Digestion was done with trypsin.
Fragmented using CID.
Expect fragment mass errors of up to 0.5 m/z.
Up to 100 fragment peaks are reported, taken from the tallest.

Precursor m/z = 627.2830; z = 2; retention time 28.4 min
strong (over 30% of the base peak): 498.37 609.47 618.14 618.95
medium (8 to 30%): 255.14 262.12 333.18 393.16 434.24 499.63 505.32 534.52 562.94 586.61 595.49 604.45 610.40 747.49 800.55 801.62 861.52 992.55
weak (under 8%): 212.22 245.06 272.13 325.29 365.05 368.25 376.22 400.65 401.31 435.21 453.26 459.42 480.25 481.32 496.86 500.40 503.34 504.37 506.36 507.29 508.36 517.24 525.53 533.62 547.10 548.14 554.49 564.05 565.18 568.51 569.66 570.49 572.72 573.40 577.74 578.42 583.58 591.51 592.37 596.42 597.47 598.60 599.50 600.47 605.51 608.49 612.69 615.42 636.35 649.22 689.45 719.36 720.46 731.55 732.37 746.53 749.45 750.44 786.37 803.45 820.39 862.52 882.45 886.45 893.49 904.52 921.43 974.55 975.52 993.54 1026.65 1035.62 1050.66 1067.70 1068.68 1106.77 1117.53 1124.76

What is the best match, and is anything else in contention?
M[Oxidation]NMNELATASR (85%); alternatively MNM[Oxidation]NELATASR (15%)
Localization is not certain.

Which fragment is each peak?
[(333.18, "y3+"), (434.24, "y4+"), (505.32, "y5+"), (747.49, "y7+"), (861.52, "y8+"), (992.55, "y9+"), (393.16, "b3+"), (507.29, "b4+"), (820.39, "b7+"), (921.43, "b8+"), (376.22, "b3-NH3+"), (732.37, "b6-NH3+"), (262.12, "b2+ or y2+"), (618.14, "precursor-H2O++"), (435.21, "y4+ M+1"), (506.36, "y5+ M+1"), (862.52, "y8+ M+1"), (993.54, "y9+ M+1")]

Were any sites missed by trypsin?
No missed sites.

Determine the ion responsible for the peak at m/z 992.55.
m/z 992.55 represents y9+, namely the last 9 residues (MNELATASR), charge 1+.